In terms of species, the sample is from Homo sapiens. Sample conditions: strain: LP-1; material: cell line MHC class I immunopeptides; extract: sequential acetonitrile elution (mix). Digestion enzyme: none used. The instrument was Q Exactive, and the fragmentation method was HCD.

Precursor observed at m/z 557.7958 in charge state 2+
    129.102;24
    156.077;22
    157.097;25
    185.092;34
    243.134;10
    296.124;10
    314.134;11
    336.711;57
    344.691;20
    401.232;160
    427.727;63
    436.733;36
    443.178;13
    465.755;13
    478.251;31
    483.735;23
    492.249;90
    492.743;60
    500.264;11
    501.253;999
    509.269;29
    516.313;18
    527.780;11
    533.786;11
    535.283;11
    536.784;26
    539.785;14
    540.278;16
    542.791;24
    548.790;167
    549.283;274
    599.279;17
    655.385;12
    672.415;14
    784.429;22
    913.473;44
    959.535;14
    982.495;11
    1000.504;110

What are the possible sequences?
PSEERVREI - 99%

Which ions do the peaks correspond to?
  516.31 y4
  672.42 y5
  336.71 y5 2+
  401.23 y6 2+
  465.76 y7 2+
  509.27 y8 2+
  185.09 b2
  314.13 b3
  443.18 b4
  599.28 b5
  427.73 b7 2+
  492.25 b8 2+
  243.13 y2-H2O
  655.39 y5-NH3
  784.43 y6-NH3
  913.47 y7-NH3
  1000.50 y8-NH3
  500.26 y8-H2O 2+
  296.12 b3-H2O
  483.74 b8-NH3 2+
  157.10 a2
  548.79 prec-H2O 2+
  549.28 prec-NH3 2+